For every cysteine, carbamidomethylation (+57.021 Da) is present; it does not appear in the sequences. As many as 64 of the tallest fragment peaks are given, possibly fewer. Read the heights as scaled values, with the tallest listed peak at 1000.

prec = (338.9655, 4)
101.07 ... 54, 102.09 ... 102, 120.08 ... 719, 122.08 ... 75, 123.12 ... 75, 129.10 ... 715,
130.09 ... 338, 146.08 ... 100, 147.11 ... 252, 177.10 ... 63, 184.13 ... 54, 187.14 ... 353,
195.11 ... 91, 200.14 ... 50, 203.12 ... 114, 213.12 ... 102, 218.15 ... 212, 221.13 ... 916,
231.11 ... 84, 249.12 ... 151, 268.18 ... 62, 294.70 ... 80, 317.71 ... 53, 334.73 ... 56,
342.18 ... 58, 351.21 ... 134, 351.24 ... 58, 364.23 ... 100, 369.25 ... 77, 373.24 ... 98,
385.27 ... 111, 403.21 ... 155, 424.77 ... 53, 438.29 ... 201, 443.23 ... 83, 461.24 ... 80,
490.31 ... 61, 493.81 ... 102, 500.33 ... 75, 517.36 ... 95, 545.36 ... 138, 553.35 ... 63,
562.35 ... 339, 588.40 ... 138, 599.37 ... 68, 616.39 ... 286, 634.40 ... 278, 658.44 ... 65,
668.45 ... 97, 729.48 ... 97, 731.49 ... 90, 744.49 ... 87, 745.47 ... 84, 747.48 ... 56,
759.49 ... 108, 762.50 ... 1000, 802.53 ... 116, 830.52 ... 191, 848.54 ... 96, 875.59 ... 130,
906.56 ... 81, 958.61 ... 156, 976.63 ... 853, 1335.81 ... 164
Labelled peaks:
147.11: y_1 +K
218.15: y_2 +A
634.40: y_5 +RFL
317.71: y_5++
762.50: y_6 +K
875.59: y_7 +I
438.29: y_7++
976.63: y_8 +T
562.35: y_9++ +F
129.10: y_1-H2O
130.09: y_1-NH3
200.14: y_2-H2O
745.47: y_6-NH3
373.24: y_6-NH3++
958.61: y_8-H2O
553.35: y_9-H2O++
213.12: b_2-NH3
461.24: b_4-NH3
221.13: internal TF-CO
231.11: internal TF-H2O
249.12: internal TF
545.36: internal IKRF
120.08: F immonium
Rank 1: KTFTIKRFLAK (prob. 99%)
Formula: C65H109N17O14 | Precursor error: -0.8 ppm | Intensity explained: 63% | Source protein: Ribosomal protein eL39-like 2 (RPL39L, Q96EH5) | Taxon: Homo sapiens

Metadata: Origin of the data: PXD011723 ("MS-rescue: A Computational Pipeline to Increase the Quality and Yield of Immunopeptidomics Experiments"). Organism(s): Homo sapiens. Enzyme field: none; sample not digested. Mass spectrometer used: Orbitrap Fusion Lumos.